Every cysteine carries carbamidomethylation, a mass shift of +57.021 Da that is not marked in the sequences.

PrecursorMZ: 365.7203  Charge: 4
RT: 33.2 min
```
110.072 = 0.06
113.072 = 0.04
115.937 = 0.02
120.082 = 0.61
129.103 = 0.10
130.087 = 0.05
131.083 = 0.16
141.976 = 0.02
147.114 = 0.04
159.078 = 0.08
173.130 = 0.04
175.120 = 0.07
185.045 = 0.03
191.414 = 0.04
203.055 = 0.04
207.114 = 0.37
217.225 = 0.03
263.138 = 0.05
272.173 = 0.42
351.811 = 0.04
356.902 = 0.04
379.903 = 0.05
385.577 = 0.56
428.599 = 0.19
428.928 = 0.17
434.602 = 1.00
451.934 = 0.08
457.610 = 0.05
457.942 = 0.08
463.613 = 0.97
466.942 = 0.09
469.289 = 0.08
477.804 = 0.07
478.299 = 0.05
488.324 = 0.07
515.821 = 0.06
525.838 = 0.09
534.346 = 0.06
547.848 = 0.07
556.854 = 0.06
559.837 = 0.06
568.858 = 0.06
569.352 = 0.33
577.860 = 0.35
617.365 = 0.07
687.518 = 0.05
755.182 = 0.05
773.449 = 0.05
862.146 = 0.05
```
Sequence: ASFSIKIRREPR
Posterior probability: 99%
Mods: none
Molecular formula: C64H110N22O17
Theoretical neutral mass: 1458.8419 Da
Cleavages seen: 7 of 11
Protein match: Endoplasmic reticulum aminopeptidase 1 (ERAP1, Q9NZ08)
Protein positions: 201-212
Species: Homo sapiens
Order taken from the database: K6-E10
Ions assigned:
m/z 120.08: imm. F
m/z 131.08: a2
m/z 159.08: b2
m/z 175.12: y1
m/z 272.17: y2
m/z 385.58: y9^3
m/z 434.60: y10^3
m/z 463.61: y11^3
m/z 469.29: y7-NH3^2
m/z 477.80: y7^2
m/z 525.84: y8-NH3^2
m/z 534.35: y8^2
m/z 568.86: y9-H2O^2
m/z 569.35: y9-NH3^2
m/z 577.86: y9^2

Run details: Sample species: Homo sapiens. The sample was digested using trypsin. Ions fragmented via HCD.